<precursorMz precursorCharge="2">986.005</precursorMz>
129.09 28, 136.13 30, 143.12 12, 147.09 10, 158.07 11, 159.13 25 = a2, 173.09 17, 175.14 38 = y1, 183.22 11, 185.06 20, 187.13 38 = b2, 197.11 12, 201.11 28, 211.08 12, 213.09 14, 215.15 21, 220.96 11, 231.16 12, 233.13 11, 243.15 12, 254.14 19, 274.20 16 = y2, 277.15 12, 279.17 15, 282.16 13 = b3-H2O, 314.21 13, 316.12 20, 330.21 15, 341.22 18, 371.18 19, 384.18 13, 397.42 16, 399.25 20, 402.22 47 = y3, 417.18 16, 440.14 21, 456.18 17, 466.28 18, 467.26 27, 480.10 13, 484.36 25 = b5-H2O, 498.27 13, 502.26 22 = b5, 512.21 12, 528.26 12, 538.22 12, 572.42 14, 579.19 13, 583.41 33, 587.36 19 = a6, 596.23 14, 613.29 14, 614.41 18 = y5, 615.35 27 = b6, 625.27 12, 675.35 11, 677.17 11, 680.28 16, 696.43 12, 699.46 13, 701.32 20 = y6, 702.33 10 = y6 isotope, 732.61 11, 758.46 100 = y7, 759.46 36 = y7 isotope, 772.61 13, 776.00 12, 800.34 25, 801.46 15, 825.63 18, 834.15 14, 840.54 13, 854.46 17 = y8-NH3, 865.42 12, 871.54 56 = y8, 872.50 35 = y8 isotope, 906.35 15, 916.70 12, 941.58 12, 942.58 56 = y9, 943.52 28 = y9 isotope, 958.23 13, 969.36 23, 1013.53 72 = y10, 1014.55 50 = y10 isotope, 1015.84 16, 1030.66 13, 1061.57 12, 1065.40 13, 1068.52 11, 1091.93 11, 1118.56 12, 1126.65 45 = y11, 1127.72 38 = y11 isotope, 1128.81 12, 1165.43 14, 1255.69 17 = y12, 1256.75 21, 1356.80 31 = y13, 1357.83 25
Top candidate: EGISDLTELAALGSPDQVR (0.99)
Mods: none
Theoretical neutral mass: 1969.9956 Da
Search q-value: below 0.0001
Neutral mass: 1969.995 Da
Order not shown by the fragments: E1-G2, I3-D5, P15-D16

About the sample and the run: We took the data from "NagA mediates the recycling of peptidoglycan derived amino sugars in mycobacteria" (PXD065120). The biological source of the sample is Mycolicibacterium smegmatis. Experimental condition: material: whole cells; medium: Middlebrook 7H9; time: mid-exponential phase (OD600 0.8); genotype: nagA deletion mutant. Peptides were produced with trypsin as the protease. Measurements were performed with Orbitrap Fusion as the instrument. The fragment scans are low resolution (about ±0.5 m/z).